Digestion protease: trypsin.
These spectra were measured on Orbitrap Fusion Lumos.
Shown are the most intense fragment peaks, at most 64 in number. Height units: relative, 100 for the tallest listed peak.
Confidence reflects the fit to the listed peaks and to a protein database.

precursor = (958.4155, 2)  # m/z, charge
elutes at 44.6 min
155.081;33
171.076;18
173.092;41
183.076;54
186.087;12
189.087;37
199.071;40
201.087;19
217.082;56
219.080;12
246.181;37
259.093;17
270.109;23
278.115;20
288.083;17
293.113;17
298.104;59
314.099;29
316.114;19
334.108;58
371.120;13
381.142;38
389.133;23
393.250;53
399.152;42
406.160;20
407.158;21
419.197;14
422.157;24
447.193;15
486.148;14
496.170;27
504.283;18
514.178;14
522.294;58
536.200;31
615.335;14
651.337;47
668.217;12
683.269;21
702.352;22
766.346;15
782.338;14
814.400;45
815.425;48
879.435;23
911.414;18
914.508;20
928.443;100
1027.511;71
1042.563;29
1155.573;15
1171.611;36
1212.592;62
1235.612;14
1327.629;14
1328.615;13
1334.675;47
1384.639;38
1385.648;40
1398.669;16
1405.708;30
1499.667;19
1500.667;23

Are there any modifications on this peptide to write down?
No modification to report.

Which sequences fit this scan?
EADTDGDGQVNYEEFVK (secure, 99%)

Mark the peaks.
173.092 -> a2, 183.076 -> b2-H2O, 186.087 -> GQ internal, 189.087 -> DT-CO internal, 199.071 -> DT-H2O internal, 201.087 -> b2, 217.082 -> DT internal, 246.181 -> y2, 259.093 -> EE internal, 278.115 -> NY internal, 288.083 -> DGD internal, 293.113 -> YE internal, 298.104 -> b3-H2O, 316.114 -> b3, 389.133 -> DTDG internal, 393.250 -> y3, 399.152 -> b4-H2O, 406.160 -> EEF internal, 407.158 -> NYE internal, 422.157 -> YEE internal, 504.283 -> y4-H2O, 514.178 -> b5-H2O, 522.294 -> y4, 536.200 -> NYEE internal, 651.337 -> y5, 814.400 -> y6, 911.414 -> y7-NH3, 928.443 -> y7, 1027.511 -> y8, 1155.573 -> y9, 1212.592 -> y10, 1327.629 -> y11, 1384.639 -> y12, 1385.648 -> y12 iso1, 1499.667 -> y13, 1500.667 -> y13 iso1

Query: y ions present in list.
y2, y3, y4, y5, y6, y7, y8, y9, y10, y11, y12 and y13.